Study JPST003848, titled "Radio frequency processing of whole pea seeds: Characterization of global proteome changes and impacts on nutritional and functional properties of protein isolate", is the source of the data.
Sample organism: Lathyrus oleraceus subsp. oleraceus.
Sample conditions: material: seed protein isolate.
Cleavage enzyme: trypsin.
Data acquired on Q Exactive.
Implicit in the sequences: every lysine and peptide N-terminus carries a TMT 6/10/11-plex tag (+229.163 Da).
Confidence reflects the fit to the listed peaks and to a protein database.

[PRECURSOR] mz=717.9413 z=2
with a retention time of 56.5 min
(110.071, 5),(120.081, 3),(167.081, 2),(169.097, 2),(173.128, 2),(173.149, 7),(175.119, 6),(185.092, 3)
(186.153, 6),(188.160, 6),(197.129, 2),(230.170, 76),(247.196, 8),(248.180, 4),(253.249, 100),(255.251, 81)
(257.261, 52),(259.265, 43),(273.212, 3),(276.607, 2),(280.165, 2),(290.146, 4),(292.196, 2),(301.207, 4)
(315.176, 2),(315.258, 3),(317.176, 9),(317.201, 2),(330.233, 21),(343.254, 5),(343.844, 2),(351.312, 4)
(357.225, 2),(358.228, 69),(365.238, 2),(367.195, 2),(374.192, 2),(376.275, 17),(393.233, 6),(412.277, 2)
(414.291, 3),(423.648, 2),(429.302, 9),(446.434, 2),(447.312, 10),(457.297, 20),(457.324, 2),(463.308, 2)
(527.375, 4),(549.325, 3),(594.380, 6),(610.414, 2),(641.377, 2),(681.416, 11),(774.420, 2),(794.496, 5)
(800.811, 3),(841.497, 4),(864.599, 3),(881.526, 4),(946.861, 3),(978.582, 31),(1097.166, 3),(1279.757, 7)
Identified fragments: cleaved tag at 230.170; b1 at 358.228; y7 at 978.582; a1 at 330.233; b2 at 457.297; y1 at 376.275; y4 at 681.416; y2 at 447.312; a2 at 429.302; y3 at 594.380; y5 at 794.496; y6 at 881.526; b6 at 841.497; imm(F) at 120.081; b4 at 641.377
Putative peptide: QVPSLSFAK (prob. 99%)
Mods: only the fixed ones
Elemental formula: C61[13C]8H113N13[15N]2O17
Calculated monoisotopic mass: 1433.8648 Da
Error: +2.3 ppm
Matched intensity: 40%
Cleavages seen: 8 of 8
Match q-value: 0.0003
From protein: Strictosidine synthase conserved region domain-containing protein (KIW84_043145, A0A9D4XEG1)
Position in protein: 313-321
Protein's organism: Pisum sativum
Observed mass: 1433.868 Da
Order taken from the database: none